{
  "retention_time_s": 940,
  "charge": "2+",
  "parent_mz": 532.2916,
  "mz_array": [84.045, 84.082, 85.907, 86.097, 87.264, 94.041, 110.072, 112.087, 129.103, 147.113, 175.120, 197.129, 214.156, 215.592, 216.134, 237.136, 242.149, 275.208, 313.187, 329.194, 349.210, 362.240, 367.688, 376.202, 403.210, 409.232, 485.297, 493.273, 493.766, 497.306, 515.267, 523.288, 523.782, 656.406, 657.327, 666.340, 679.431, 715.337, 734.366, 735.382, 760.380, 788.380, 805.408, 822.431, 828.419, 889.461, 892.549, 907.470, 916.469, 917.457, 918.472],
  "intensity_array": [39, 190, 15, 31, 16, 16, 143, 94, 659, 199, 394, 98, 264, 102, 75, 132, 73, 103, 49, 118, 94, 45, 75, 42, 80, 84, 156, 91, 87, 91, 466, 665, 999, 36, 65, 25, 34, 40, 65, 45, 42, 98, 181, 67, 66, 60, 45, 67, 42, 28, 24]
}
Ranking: {"QIAHERGPR": "95%"}
Chemical formula: C44H74N18O13 | Mass error: +0.3 ppm | Share of listed intensity explained: 53% | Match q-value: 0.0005 | Measured neutral mass: 1062.569 Da | Order not shown by the fragments: Q1-I2, H4-E5, G7-P8
Assigned peaks: 175.120 -> y1, 329.194 -> y3, 485.297 -> y4, 376.202 -> y6^2, 822.431 -> y7, 242.149 -> b2, 313.187 -> b3, 735.382 -> b6, 889.461 -> b8, 734.366 -> y6-NH3, 367.688 -> y6-NH3^2, 805.408 -> y7-NH3, 403.210 -> y7-NH3^2, 214.156 -> a2, 523.288 -> precursor-H2O^2, 523.782 -> precursor-NH3^2, 84.045 -> imm. E-H2O, 86.097 -> imm. L/I, 110.072 -> imm. H, 112.087 -> imm. R-NH3

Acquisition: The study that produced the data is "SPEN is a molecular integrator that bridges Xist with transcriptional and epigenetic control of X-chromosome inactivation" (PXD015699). The sample was prepared from Mus musculus. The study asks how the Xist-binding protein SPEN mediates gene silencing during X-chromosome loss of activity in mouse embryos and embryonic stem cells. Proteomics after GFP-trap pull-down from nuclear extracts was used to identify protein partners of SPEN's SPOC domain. Sample conditions: material: nuclear extract; extract: GFP-trap immunoprecipitate. The peptides result from digestion with trypsin. Spectra were recorded on Q Exactive HF-X using HCD fragmentation.